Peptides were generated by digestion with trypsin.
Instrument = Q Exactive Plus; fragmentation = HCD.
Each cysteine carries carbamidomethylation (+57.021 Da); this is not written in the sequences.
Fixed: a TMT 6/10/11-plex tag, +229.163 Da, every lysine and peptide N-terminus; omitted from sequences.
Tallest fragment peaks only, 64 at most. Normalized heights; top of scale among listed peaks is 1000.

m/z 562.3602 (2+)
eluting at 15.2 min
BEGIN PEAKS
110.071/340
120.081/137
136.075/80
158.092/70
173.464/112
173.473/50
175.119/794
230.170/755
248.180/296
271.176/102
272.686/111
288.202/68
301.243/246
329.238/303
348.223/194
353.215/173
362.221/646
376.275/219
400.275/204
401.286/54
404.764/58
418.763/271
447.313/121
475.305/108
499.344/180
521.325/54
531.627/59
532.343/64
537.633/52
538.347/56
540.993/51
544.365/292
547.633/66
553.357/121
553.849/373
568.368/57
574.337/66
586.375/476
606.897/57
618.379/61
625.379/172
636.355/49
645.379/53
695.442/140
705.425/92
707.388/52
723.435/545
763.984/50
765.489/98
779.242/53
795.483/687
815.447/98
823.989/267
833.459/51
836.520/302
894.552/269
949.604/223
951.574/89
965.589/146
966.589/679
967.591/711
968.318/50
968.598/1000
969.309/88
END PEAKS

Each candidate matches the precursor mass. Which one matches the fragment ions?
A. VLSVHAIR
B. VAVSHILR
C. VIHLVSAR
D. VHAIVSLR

B; VAVSHILR. b and y ions matched to peaks: 9 for A, 16 for B, 5 for C and 8 for D.

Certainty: 0.99
Matched peaks:
110.071 → Imm-H
158.092 → y1-NH3
175.119 → y1
230.170 → tag ion
271.176 → y2-NH3
288.202 → y2
301.243 → a1
329.238 → b1
353.215 → b5-H2O 2+
362.221 → b5 2+
400.275 → b2
401.286 → y3
418.763 → b6 2+
475.305 → b7 2+
499.344 → b3
538.347 → y4
553.357 → precursor-H2O 2+
553.849 → precursor-NH3 2+
568.368 → b4-H2O
586.375 → b4
625.379 → y5
695.442 → a5
705.425 → b5-H2O
723.435 → b5
795.483 → y7
836.520 → b6
949.604 → b7